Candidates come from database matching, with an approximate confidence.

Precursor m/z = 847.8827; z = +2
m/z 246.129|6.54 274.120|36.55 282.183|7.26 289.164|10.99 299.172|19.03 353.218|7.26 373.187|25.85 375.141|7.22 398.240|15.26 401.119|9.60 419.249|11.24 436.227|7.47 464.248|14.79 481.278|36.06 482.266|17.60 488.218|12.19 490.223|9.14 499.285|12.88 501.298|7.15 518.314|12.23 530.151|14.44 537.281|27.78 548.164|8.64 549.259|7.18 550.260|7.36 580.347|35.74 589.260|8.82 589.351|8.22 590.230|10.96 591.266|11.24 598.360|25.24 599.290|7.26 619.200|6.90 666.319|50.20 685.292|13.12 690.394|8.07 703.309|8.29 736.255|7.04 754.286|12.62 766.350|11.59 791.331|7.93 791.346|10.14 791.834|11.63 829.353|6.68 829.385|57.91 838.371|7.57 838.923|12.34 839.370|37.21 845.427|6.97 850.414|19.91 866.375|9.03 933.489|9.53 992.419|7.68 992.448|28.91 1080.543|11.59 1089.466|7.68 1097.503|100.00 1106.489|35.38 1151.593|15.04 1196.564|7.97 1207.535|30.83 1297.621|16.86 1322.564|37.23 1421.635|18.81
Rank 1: LC(cam)VDTNYYETFNR (high, 90%)
Mods: carbamidomethylation on C2
Chemical formula: C74H107N19O25S
Calculated monoisotopic mass: 1693.7406 Da
Bond coverage: 11 of 12
Neutral mass: 1693.751 Da
Matched peaks:
a2	246.13
b2	274.12
y2	289.16
b3	373.19
y3	436.23
b4	488.22
y4	537.28
b5	589.26
y5	666.32
b6-H2O	685.29
b6	703.31
y12²⁺	791.33
y12²⁺ iso1	791.83
y6	829.39
a7	838.37
p-NH3²⁺	839.37
b7	866.38
y7	992.45
y8-NH3	1089.47
y8	1106.49
y9	1207.54
y10	1322.56
y11	1421.64
Another precursor seems to contribute: QAVVTVPAYFNDSQR, charge 2, m/z 847.93; its peaks: b3 299.17, b4 398.24, b5 499.29, b6 598.36, y6 766.35, y9 1097.50, y10 1196.56, y11 1297.62

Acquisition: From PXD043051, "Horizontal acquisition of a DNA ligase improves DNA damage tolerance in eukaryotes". Species: Adineta vaga. Digest: trypsin. Instrument | timsTOF Pro.